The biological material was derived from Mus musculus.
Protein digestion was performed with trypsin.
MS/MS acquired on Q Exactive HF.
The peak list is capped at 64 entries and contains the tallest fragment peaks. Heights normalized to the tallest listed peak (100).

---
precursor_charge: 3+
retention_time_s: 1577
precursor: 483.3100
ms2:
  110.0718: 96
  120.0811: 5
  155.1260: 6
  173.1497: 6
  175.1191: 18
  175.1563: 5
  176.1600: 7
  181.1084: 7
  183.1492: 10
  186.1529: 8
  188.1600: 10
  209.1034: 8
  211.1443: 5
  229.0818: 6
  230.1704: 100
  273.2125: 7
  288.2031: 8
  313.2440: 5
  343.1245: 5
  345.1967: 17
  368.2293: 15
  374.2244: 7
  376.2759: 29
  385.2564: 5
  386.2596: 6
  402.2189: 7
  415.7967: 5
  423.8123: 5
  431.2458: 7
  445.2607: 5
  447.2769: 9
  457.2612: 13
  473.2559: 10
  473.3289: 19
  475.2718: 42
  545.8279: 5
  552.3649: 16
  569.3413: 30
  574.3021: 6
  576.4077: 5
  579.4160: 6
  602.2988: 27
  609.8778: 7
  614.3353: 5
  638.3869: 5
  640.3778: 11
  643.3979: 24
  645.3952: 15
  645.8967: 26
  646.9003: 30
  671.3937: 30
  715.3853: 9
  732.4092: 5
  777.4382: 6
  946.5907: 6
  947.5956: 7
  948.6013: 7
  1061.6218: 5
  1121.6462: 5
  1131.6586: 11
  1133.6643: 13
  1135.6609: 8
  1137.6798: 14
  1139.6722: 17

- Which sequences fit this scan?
  (+229.16)-DGAEIK(+229.16)K(+229.16) (confidence 99%)

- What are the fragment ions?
  376.28 [y1]; 423.81 [y3++]; 552.36 [y6++]; 345.20 [b1]; 402.22 [b2]; 473.26 [b3]; 602.30 [b4]; 715.39 [b5]; 374.22 [a2]; 445.26 [a3]; 574.30 [a4]; 230.17 [tag ion]

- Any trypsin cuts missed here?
  1 missed: after K6.

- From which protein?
  Titin (Ttn, A2ASS6), residues 14198 to 14204.

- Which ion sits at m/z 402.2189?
  m/z: 402.2189 | Ion: b2 | Description: the first 2 residues (DG), charge 1+

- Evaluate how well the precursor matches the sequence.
  With a calculated m/z of 483.3078, the error comes to +4.6 ppm.